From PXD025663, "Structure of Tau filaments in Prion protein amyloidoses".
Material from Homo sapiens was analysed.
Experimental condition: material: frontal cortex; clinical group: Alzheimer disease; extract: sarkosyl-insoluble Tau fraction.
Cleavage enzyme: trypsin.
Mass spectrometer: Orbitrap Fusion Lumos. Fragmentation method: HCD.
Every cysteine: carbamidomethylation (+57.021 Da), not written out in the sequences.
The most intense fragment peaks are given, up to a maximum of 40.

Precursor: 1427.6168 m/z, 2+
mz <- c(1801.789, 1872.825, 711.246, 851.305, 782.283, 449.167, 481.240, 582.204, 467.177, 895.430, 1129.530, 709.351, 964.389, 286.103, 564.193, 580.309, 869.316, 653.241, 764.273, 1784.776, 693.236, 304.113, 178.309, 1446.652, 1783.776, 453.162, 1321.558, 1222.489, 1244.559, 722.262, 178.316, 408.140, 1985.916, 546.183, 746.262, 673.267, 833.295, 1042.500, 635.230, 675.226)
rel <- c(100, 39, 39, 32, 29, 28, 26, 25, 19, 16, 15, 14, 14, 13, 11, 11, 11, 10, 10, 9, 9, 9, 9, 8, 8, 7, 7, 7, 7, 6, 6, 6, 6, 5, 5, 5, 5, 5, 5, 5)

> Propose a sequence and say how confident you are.
(+42.01)-SSSYDEASLAPEETTDSFWEVGNYK
Reliability: 99%

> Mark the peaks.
{"286.103": "b_3-H2O", "304.113": "b_3", "408.140": "internal-YDE", "449.167": "b_4-H2O", "453.162": "internal-SSYD", "467.177": "b_4", "481.240": "y_4", "564.193": "b_5-H2O", "580.309": "y_5", "582.204": "b_5", "673.267": "internal-PEETTD", "693.236": "b_6-H2O", "709.351": "y_6", "711.246": "b_6", "764.273": "b_7-H2O", "782.283": "b_7", "851.305": "b_8-H2O", "869.316": "b_8", "895.430": "y_7", "964.389": "b_9-H2O", "1042.500": "y_8", "1129.530": "y_9", "1244.559": "y_10", "1446.652": "y_12", "1783.776": "y_15-H2O", "1784.776": "y_15-NH3", "1801.789": "y_15", "1872.825": "y_16", "1985.916": "y_17"}

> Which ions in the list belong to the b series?
b3, b4, b5, b6, b7 and b8.

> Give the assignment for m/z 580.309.
m/z 580.309 corresponds to y_5, i.e. the last 5 residues (VGNYK), charge 1+.

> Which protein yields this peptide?
Protein kinase C and casein kinase substrate in neurons protein 1 (PACSIN1, Q9BY11), residues 2 to 26.

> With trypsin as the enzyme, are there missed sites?
Zero.